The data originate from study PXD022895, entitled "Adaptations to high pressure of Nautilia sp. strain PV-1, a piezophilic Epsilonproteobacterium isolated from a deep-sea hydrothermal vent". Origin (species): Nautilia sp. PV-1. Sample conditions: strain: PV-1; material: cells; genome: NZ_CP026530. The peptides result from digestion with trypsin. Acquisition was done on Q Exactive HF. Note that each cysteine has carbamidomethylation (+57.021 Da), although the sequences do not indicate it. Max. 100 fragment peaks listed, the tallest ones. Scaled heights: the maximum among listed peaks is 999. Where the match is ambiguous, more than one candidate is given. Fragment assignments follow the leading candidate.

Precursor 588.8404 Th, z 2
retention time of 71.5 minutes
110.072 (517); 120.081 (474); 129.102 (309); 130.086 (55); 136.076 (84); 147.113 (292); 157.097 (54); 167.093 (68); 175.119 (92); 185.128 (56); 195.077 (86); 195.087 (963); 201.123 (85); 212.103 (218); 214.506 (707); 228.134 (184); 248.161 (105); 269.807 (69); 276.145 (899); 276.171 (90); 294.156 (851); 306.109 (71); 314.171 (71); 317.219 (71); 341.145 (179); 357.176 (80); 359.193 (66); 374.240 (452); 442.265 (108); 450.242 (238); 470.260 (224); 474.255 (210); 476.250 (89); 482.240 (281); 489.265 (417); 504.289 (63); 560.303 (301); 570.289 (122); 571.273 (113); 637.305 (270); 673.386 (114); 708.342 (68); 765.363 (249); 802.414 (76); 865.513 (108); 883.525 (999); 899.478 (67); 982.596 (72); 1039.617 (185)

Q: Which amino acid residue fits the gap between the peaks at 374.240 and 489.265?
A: Difference 115.025, in line with aspartate (D) (residue mass 115.027).

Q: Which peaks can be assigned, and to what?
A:
147.113,y1 +K
317.219,y3 +GI
374.240,y4 +G
489.265,y5 +D
560.303,y6 +A
673.386,y7 +I
883.525,y9 +PI
442.265,y9^2
982.596,y10 +V
1039.617,y11 +G
195.087,b2 +HG
294.156,b3 +V
504.289,b5 +PI
129.102,y1-H2O
130.086,y1-NH3
865.513,y9-H2O
276.145,b3-H2O
899.478,b10-H2O
450.242,b10-H2O^2
167.093,a2
157.097,int(GV)
185.128,int(IA)
228.134,int(GGI)
357.176,int(IADG)
110.072,imm. H

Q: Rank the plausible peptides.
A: HGVPIIADGGIK
Estimated probability: 99%

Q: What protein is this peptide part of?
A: Inosine-5'-monophosphate dehydrogenase (guaB, B9L902, Nautilia profundicola), residues 327 to 338.

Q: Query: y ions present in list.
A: y1, y3, y4, y5, y6, y7, y9, y10 and y11.

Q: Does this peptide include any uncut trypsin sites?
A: Zero.